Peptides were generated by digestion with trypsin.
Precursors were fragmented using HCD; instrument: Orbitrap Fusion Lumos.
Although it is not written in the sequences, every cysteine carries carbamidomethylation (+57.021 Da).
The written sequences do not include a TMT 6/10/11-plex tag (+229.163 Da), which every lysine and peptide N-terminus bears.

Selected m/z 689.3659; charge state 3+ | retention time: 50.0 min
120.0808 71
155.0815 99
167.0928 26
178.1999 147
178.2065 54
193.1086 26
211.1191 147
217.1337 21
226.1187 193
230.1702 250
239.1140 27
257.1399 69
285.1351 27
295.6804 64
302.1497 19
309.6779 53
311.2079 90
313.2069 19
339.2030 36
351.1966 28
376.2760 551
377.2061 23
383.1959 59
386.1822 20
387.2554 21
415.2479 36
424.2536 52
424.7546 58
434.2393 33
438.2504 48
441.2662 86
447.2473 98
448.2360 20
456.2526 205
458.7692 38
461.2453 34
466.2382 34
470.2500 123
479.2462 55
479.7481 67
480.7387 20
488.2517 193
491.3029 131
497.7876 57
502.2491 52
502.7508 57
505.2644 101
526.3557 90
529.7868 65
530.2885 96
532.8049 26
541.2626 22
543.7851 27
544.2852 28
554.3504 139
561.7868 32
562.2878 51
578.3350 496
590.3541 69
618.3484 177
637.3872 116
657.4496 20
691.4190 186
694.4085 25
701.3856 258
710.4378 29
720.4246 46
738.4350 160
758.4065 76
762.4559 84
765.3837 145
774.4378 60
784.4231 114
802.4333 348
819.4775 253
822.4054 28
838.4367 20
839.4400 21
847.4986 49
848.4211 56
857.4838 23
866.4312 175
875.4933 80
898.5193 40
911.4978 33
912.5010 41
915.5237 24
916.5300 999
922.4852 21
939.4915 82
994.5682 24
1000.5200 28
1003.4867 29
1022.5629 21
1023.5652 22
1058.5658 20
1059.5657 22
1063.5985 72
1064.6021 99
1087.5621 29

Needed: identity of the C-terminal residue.
Lysine, written K.

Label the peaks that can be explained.
376.2760 (y1), 491.3029 (y2), 578.3350 (y3), 691.4190 (y4), 762.4559 (y5), 819.4775 (y6), 916.5300 (y7), 458.7692 (y7^2+), 1063.5985 (y8), 377.2061 (b1), 505.2644 (b2), 618.3484 (b3), 765.3837 (b4), 866.4312 (b5), 1003.4867 (b6), 502.2491 (b6^2+), 898.5193 (y7-H2O), 441.2662 (b2-CH4SO), 554.3504 (b3-CH4SO), 701.3856 (b4-CH4SO), 802.4333 (b5-CH4SO), 848.4211 (b5-H2O), 939.4915 (b6-CH4SO), 590.3541 (a3), 838.4367 (a5), 155.0815 (internal PG), 211.1191 (internal TH-CO), 226.1187 (internal PGA), 239.1140 (internal TH), 257.1399 (internal HF-CO), 285.1351 (internal HF), 302.1497 (internal FPG), 339.2030 (internal PGAI), 386.1822 (internal THF), 541.2626 (internal PGAISD), 120.0808 (Imm-F), 230.1702 (tag ion), 502.7508 (b6^2+ isotope), 839.4400 (a5 isotope)

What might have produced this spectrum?
M[Oxidation]QIM[Oxidation]THFPGAISDK
Estimated confidence: secure, 99%

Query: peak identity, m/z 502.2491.
That peak, m/z 502.2491, is b6^2+: the first 6 residues (MQIMTH), charge 2+.